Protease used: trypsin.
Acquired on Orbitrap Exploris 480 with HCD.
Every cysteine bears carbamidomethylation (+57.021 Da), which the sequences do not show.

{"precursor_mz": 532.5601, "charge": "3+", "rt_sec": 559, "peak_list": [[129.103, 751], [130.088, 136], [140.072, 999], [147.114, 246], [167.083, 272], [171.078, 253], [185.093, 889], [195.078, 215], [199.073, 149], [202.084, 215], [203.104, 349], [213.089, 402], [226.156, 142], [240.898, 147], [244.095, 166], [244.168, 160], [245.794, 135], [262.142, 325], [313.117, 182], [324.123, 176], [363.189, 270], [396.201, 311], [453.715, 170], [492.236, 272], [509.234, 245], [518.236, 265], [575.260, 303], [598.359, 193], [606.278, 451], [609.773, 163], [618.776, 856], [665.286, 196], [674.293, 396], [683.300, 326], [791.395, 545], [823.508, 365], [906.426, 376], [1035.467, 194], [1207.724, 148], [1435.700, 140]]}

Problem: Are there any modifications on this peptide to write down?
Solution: Affirmative: deamidation on N7.

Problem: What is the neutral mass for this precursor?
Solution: 1594.658 Da; that is (m/z − 1.00728) times 3.

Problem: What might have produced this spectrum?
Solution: ETESNEN[+0.9840]GKNETDK
Reliability: 99%

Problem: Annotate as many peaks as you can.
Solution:
- y1 +K, 147.114
- y2 +D, 262.142
- y3 +T, 363.189
- y4 +E, 492.236
- y5 +N, 606.278
- y7 +GK, 791.395
- y7^2+, 396.201
- y8 +N[+0.9840], 906.426
- y8^2+, 453.715
- y9 +E, 1035.467
- y9^2+, 518.236
- y10^2+ +N, 575.260
- y11^2+ +S, 618.776
- y12^2+ +E, 683.300
- y1-H2O, 129.103
- y1-NH3, 130.088
- y9-H2O^2+, 509.234
- y11-H2O^2+, 609.773
- y12-H2O^2+, 674.293
- b2-H2O, 213.089
- a2, 203.104
- int(SN), 202.084
- int(NE), 244.095